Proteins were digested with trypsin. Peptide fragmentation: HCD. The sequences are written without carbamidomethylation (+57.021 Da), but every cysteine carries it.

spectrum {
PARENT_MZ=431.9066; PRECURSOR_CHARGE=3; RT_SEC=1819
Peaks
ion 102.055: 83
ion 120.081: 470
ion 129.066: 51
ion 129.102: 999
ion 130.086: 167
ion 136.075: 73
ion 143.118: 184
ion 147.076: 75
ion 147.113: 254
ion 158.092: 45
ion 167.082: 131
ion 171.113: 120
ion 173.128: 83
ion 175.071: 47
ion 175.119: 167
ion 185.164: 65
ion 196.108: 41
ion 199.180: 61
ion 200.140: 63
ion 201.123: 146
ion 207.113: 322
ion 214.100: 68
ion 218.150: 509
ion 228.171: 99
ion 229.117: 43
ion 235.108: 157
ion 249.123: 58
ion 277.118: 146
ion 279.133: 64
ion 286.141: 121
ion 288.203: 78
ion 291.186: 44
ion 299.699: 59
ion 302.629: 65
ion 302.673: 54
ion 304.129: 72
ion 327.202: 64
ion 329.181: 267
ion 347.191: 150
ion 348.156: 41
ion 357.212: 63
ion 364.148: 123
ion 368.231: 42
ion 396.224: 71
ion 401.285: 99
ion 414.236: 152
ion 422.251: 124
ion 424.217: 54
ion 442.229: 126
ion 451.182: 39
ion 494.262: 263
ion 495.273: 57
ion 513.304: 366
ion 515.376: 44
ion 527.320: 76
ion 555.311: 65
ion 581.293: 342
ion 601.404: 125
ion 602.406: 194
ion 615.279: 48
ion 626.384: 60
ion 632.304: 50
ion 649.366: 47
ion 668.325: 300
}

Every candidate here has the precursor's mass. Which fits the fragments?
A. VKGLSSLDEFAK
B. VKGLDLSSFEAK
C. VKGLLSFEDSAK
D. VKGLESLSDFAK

VKGLDLSSFEAK (B).

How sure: 0.99
Fragment annotation:
imm. E: 102.055
imm. F: 120.081
y1-H2O: 129.102
y1-NH3: 130.086
y1: 147.113
y2-H2O: 200.140
y2-NH3: 201.123
y2: 218.150
b2: 228.171
int. GLD: 286.141
y3-H2O: 329.181
y3: 347.191
int. FEA: 348.156
b7^2+: 357.212
int. SFE: 364.148
int. KGLD: 414.236
int. SSFE: 451.182
y4: 494.262
b5: 513.304
y5: 581.293
b6: 626.384
y6: 668.325